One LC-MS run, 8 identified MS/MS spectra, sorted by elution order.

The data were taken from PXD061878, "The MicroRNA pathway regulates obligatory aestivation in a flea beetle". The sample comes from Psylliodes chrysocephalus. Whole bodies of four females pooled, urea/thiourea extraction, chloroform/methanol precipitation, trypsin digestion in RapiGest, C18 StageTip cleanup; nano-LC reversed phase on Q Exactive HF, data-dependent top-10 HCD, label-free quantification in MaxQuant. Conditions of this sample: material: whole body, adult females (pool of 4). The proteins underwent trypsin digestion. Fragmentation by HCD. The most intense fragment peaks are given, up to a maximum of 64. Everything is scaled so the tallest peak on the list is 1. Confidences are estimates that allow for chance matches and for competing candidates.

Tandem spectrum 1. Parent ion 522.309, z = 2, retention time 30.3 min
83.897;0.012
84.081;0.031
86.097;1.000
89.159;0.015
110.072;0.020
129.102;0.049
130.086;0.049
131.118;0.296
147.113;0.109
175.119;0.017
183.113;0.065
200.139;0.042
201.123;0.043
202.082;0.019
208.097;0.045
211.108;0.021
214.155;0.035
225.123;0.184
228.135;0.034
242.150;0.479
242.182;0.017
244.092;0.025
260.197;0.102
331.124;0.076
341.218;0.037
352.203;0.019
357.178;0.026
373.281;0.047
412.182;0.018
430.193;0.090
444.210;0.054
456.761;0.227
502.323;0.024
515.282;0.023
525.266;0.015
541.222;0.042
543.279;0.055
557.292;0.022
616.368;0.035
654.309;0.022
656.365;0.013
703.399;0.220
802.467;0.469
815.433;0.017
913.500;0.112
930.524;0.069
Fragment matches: Imm-L/I = 86.097, b2 = 242.150, y7 = 802.467, y8-H2O++ = 456.761, y6 = 703.399, b2-NH3 = 225.123, y8-NH3 = 913.500, y1 = 147.113, y2 = 260.197, int(VSNE) = 430.193, int(SNE) = 331.124, y8 = 930.524, int(SNEI) = 444.210, y1-H2O = 129.102, y1-NH3 = 130.086, y3 = 373.281, int(QV-CO) = 200.139, b3 = 341.218, y5 = 616.368, a2 = 214.155, int(QV) = 228.135, Imm-K-NH3 = 84.081, int(NEI) = 357.178, int(NE) = 244.092, y4 = 502.323, b6-NH3 = 654.309, int(SN) = 202.082, y6++ = 352.203, b5-NH3 = 525.266
Sequence: IQVSNEILK
Confidence: 99%
Other possibilities: none found
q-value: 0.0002
Order taken from the database: none

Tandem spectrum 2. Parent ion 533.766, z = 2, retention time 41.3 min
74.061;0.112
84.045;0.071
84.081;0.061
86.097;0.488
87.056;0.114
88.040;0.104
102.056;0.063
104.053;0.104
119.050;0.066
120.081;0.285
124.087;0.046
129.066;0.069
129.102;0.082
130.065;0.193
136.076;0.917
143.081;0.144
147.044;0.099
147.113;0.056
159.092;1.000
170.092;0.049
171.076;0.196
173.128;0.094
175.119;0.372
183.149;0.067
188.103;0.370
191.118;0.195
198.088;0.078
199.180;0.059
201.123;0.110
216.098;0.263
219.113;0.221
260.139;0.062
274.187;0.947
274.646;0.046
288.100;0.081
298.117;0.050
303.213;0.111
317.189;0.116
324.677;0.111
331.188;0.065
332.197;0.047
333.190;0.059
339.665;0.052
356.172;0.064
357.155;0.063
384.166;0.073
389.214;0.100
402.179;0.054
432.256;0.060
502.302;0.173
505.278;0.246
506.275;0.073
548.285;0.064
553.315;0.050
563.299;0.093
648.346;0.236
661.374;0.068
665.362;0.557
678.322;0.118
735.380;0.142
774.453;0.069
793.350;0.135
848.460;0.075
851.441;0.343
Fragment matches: Imm-W = 159.092, y2 = 274.187, Imm-Y = 136.076, y5 = 665.362, Imm-L/I = 86.097, y1 = 175.119, a2 = 188.103, y6 = 851.441, b2 = 216.098, y4 = 502.302, b6 = 793.350, b5 = 678.322, a1 = 87.056, Imm-T = 74.061, Imm-D = 88.040, y3 = 389.214, b2-H2O = 198.088, b3-H2O = 384.166, b3 = 402.179
Sequence: NTWYIDVR
Confidence: 90%
Other possibilities: none found
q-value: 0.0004
Order taken from the database: N1-T2

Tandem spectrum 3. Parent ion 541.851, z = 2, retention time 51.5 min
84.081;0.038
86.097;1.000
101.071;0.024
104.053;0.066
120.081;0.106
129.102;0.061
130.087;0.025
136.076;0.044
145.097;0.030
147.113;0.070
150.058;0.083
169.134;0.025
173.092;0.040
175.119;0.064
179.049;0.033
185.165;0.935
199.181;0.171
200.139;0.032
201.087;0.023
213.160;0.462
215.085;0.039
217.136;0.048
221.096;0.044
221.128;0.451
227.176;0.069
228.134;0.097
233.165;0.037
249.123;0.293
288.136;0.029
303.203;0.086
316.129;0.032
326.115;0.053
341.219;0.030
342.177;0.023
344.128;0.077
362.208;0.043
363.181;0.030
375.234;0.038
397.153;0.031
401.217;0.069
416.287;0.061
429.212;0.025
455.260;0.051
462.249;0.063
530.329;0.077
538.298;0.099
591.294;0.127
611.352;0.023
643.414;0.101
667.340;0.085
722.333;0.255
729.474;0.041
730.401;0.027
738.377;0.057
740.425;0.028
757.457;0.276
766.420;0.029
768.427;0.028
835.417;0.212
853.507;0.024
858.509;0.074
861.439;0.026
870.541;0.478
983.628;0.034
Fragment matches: Imm-L/I = 86.097, a2 = 185.165, y8 = 870.541, b2 = 213.160, y7 = 757.457, int(II-CO) = 199.181, y6 = 643.414, int(IN) = 228.134, y3 = 303.203, y5 = 530.329, y1 = 147.113, int(II) = 227.176, y4 = 416.287, y1-H2O = 129.102, int(INLN) = 455.260, Imm-K-NH3 = 84.081, y9 = 983.628, int(IN-CO) = 200.139, int(IIN) = 341.219, y7-NH3 = 740.425, y1-NH3 = 130.087, y8-NH3 = 853.507, int(NLN) = 342.177
Sequence: VIINLNIGVK
Confidence: 99%
Other possibilities: none found
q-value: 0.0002
Order taken from the database: G8-V9
Likely also present: TFIMEVMGR, 2+, precursor 542.27. Ions: y1 = 175.119, b2 = 249.123, b3 = 362.208, y3 = 363.181, y4 = 462.249, y5 = 591.294, y6 = 722.333, y7 = 835.417

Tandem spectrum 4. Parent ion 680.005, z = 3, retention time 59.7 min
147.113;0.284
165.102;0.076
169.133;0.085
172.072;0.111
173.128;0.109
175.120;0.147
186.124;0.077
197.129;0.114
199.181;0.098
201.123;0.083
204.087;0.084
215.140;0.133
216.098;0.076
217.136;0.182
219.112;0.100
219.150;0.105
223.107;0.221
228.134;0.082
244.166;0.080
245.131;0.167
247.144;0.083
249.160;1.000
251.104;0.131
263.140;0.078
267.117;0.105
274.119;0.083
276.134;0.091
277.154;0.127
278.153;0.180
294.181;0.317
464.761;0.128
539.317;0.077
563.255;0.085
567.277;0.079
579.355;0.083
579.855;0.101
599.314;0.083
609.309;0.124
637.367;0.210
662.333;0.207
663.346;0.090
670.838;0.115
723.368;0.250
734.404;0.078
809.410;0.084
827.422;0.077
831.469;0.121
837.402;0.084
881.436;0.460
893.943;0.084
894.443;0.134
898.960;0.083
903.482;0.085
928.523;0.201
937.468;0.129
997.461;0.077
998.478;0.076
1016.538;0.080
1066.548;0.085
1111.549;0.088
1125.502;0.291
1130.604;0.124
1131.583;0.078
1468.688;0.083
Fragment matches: a2 = 249.160, y15++ = 881.436, y2 = 294.181, y1 = 147.113, y5 = 637.367, b16-H2O++ = 937.468, b2 = 277.154, y9 = 1130.604, y3++ = 197.129, y8 = 1016.538
Sequence: YIGMENTVNHLEPFVFK
Confidence: 90%
Other possibilities: none found
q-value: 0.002
Order taken from the database: Y1-I2, G3-V8, H10-E12, P13-F14

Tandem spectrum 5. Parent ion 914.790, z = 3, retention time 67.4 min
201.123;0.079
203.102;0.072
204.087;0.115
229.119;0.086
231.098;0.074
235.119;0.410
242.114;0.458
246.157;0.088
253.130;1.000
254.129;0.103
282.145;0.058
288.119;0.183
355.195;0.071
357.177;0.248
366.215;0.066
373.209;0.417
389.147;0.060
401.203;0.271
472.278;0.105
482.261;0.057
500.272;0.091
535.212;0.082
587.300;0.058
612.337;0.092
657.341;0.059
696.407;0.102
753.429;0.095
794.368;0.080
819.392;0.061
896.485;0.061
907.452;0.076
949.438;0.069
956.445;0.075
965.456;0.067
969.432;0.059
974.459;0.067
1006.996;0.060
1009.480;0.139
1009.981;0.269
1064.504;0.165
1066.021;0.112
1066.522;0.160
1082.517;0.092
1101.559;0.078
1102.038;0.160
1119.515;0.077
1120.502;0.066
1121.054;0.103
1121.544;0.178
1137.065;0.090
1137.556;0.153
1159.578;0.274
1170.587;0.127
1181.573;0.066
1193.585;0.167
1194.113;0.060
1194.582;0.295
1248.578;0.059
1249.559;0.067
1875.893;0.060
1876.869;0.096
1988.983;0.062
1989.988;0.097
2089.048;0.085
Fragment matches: y8-H2O++ = 401.203, y18++ M+1 = 1009.981, b3 = 357.177, y22++ = 1193.585, y19++ M+1 = 1066.522, y18++ = 1009.480, y19++ = 1066.021, b6 = 612.337, y21++ = 1137.065, y2 = 246.157, b2 = 229.119, a2 = 201.123, y20++ = 1101.559, y10 = 1119.515, y9 = 956.445, y17-NH3++ = 965.456, y8 = 819.392, y11 = 1248.578
Sequence: VEQIAAIAQELNTLEYHDSASVNAR
Confidence: 90%
Other possibilities: none found
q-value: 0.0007
Order taken from the database: V1-E2, A8-L14, D18-N23, A24-R25

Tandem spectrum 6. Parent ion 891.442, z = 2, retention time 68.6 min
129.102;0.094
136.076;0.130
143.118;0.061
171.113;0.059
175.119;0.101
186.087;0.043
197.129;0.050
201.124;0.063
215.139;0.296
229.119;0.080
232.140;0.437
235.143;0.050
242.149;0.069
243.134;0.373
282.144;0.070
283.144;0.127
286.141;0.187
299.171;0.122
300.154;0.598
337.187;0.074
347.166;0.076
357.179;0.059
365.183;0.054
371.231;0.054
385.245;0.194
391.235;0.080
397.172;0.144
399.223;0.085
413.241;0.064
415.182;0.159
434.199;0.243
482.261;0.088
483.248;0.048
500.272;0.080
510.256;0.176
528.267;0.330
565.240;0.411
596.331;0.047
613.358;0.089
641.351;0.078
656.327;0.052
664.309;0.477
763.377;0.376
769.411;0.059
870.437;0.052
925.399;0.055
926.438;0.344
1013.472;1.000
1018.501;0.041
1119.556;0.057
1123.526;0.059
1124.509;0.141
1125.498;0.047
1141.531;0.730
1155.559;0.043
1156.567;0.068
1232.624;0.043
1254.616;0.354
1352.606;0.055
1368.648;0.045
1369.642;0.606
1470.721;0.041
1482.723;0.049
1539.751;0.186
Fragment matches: y9 = 1013.472, y10 = 1141.531, y12 = 1369.642, b3 = 300.154, y6 = 664.309, y2 = 232.140, y5 = 565.240, y7 = 763.377, b2 = 243.134, y11 = 1254.616, y8 = 926.438, b5 = 528.267, a2 = 215.139, y4 = 434.199, a4 = 385.245, int(GLD) = 286.141, y14 = 1539.751, b5-H2O = 510.256, int(EGLD) = 415.182, y10-NH3 = 1124.509, Imm-Y = 136.076, y1 = 175.119, a6 = 613.358, int(GLDL) = 399.223, int(LD) = 229.119, a5 = 500.272, b6 = 641.351, y3 = 347.166, b3-H2O = 282.144, int(LQ) = 242.149, b4 = 413.241, int(LD-CO) = 201.124, int(GL-CO) = 143.118, y10-H2O = 1123.526, int(DLQ) = 357.179, int(GL) = 171.113, b7 = 769.411, y12-NH3 = 1352.606, y13 = 1482.723
Sequence: LEGLDLQSYVVMSDGR
Confidence: 99%
Other possibilities: none found
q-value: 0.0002
Order taken from the database: L1-E2

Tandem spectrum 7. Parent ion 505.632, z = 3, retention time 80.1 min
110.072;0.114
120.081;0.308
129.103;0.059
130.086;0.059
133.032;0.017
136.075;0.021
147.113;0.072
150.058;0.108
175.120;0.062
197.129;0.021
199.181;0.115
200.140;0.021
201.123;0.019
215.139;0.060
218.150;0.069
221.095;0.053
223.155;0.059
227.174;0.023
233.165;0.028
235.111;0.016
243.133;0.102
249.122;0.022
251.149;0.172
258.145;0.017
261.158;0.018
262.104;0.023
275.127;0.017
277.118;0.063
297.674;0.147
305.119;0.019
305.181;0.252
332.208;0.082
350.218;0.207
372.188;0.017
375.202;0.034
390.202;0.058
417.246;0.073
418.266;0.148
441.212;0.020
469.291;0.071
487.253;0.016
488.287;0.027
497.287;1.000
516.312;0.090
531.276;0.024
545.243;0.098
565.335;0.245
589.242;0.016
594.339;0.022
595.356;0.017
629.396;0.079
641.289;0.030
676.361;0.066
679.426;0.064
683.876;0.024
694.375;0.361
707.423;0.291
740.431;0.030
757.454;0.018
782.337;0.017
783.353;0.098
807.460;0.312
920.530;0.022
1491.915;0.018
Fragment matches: b4 = 497.287, y6 = 694.375, y7 = 807.460, Imm-F = 120.081, b6 = 707.423, y3 = 305.181, y5 = 565.335, b3 = 350.218, b2 = 251.149, y4 = 418.266, b5++ = 297.674, int(LL-CO) = 199.181, Imm-H = 110.072, int(LE) = 243.133, b3-H2O = 332.208, y1 = 147.113, a4 = 469.291, y2 = 218.150, y6-H2O = 676.361, a6 = 679.426, int(EF) = 277.118, int(LE-CO) = 215.139, y1-NH3 = 130.086, a2 = 223.155, y1-H2O = 129.103, int(LEF) = 390.202, int(FL-CO) = 233.165, int(LL) = 227.174, b5 = 594.339, int(EF-CO) = 249.122, y2-H2O = 200.140, y2-NH3 = 201.123, int(FL) = 261.158
Sequence: HLVFPLLEFLSAK with an M+1 precursor
Confidence: 90%
Other possibilities: none found
Order taken from the database: H1-L2

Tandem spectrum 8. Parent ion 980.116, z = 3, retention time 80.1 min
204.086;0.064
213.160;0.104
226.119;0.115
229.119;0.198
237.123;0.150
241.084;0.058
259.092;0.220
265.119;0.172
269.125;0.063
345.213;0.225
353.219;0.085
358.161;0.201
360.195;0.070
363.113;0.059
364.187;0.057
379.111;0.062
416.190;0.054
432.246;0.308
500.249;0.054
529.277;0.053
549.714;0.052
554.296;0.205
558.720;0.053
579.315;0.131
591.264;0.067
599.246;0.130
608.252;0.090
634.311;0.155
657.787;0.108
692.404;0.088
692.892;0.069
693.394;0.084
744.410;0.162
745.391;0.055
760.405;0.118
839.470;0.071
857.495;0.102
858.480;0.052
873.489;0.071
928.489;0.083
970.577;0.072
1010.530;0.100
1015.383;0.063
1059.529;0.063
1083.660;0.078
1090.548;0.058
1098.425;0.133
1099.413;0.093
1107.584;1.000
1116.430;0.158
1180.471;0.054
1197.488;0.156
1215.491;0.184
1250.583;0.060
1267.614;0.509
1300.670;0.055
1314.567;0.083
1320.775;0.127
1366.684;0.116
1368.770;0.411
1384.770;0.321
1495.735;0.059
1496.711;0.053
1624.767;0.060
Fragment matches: y10 = 1107.584, y11 = 1267.614, y4 = 432.246, y3 = 345.213, int(EE) = 259.092, y10++ = 554.296, int(VEE) = 358.161, int(VE) = 229.119, b10 = 1215.491, b2 = 265.119, b9 = 1116.430, b10-H2O = 1197.488, y11++ = 634.311, a2 = 237.123, b9-H2O = 1098.425, y5 = 579.315, y12 = 1366.684, y9 = 1010.530, b9-NH3 = 1099.413, y6 = 692.404, b11 = 1314.567, y7 = 839.470, b8 = 1015.383, int(PGN) = 269.125, y11-NH3 = 1250.583, y14 = 1624.767, y13 = 1495.735, int(EE-H2O) = 241.084, y10-NH3 = 1090.548, b3 = 364.187, int(PGNF) = 416.190, int(PGNFL) = 529.277
Sequence: TYVNC[Carbamidomethyl]FDDTVVEEVC[Carbamidomethyl]PGNFLFSPTK
Confidence: 99%
Other possibilities: none found
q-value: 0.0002
Order taken from the database: T1-Y2, N4-D8, G17-N18, P23-K25